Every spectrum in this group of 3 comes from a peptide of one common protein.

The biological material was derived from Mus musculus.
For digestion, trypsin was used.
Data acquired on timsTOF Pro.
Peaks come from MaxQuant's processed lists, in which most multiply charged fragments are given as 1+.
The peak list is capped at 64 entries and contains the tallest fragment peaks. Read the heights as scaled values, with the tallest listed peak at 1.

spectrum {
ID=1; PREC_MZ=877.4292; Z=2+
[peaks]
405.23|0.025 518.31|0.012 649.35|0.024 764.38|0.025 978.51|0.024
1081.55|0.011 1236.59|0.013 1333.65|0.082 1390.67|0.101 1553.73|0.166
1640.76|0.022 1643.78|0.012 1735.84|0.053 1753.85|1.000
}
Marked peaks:
  405.23 y(3)
  518.31 y(4)
  649.35 y(5)
  764.38 y(6)
  978.51 y(7)
  1236.59 y(9)
  1333.65 y(10)
  1390.67 y(11)
  1553.73 y(12)
  1640.76 y(13)
  1753.85 precursor
Putative IDs:
1. LSYGPEEK(hib)DMIVMR, probable

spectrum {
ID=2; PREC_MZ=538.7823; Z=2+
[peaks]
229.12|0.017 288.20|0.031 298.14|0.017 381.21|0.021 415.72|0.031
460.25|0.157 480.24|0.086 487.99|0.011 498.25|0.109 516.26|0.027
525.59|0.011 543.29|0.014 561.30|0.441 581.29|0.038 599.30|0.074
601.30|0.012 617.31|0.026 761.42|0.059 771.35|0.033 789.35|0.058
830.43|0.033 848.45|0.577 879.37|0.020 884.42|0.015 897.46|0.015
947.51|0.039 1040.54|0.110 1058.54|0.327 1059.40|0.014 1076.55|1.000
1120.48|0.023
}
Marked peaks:
  288.20 y(2)
  460.25 y(4)
  561.30 y(5)
  761.42 y(6)
  381.21 y(6)++
  848.45 y(7)
  947.51 y(8)
  229.12 b(2)
  516.26 b(4)
  617.31 b(5)
  789.35 b(7)
  543.29 y(5)-H2O
  830.43 y(7)-H2O
  415.72 y(7)-H2O++
  298.14 b(3)-H2O
  498.25 b(4)-H2O
  599.30 b(5)-H2O
  771.35 b(7)-H2O
  884.42 b(8)-H2O
  1076.55 precursor
Putative IDs:
1. EVSK(lac)TGDLR, probable

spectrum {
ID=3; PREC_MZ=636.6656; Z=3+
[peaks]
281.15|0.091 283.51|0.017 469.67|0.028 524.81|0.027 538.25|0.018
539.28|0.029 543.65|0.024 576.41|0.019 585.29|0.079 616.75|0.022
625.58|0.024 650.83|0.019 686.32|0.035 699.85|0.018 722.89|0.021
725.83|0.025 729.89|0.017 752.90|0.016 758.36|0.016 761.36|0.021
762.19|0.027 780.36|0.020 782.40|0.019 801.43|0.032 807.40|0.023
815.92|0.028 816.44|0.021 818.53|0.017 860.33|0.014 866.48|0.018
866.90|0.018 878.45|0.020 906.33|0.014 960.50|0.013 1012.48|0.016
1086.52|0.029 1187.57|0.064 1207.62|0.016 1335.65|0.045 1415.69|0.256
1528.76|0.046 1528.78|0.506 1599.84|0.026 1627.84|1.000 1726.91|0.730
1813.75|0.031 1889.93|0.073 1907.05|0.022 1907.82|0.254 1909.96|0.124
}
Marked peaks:
  281.15 y(2)
  758.36 b(7)
  1086.52 b(9)
  1187.57 b(10)
  650.83 b(11)++
  1415.69 b(12)
  1528.78 b(13)
  1627.84 b(14)
  1726.91 b(15)
  585.29 b(10)-H2O++
  1599.84 a(14)
Putative IDs:
1. HPSGHLENK(hib)TIDLVVY, probable

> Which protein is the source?
Alpha-aminoadipic semialdehyde synthase, mitochondrial (Aass, Q99K67).

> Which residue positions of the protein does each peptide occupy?
EVSKTGDLR (250-258), LSYGPEEKDMIVMR (826-839), HPSGHLENKTIDLVVY (846-861).

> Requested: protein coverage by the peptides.
Coverage: 39 of 926 residues, 4%.